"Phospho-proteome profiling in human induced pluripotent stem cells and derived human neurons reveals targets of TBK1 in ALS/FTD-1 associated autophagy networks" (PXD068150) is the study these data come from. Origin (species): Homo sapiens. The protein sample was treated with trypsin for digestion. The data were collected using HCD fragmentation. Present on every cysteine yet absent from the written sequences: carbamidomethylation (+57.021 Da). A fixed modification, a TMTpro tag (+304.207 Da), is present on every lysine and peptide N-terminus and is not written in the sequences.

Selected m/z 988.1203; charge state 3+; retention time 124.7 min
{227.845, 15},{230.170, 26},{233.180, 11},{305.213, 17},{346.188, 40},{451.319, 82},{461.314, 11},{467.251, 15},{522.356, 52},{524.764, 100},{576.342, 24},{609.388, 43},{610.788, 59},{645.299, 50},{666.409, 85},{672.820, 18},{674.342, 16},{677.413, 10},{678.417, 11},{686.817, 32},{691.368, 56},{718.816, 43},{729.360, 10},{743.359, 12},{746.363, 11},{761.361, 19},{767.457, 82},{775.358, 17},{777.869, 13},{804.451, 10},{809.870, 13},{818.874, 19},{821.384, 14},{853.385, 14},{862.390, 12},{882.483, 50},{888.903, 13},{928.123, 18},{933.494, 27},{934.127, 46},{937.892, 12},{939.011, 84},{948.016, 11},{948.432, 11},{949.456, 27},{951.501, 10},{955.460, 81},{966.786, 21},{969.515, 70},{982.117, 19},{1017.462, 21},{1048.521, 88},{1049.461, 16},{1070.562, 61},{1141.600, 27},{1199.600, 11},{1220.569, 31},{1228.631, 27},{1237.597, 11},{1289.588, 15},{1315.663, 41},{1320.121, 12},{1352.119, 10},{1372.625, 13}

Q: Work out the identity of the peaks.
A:
- y1, 451.319
- y2, 522.356
- y3, 609.388
- y4, 666.409
- y5, 767.457
- y6, 882.483
- y7, 969.515
- y8, 1070.562
- y9, 1141.600
- y10, 1228.631
- y11, 1315.663
- b1, 461.314
- b2, 576.342
- b3, 691.368
- b3(2+), 346.188
- b4, 804.451
- b5, 933.494
- b5(2+), 467.251
- b6, 1048.521
- b6(2+), 524.764
- b8, 1220.569
- b8(2+), 610.788
- y7-H2O, 951.501
- b3-NH3, 674.342
- b9-H3PO4, 1289.588
- b9-H3PO4(2+), 645.299
- b10-H3PO4(2+), 718.816
- b11-H3PO4(2+), 775.358
- b12-H3PO4(2+), 818.874
- b13-H3PO4(2+), 862.390
- b14-H2O(2+), 937.892
- b15-H3PO4(2+), 948.432
- b17-H3PO4(2+), 1049.461
- precursor-H3PO4(3+), 955.460
- precursor-CH4SO(3+), 966.786
- precursor-H2O(3+), 982.117
- tag ion, 305.213

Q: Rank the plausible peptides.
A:
1. RDDIEDGDS[Phospho]M[Oxidation]ISSATSDTGSAK, 99%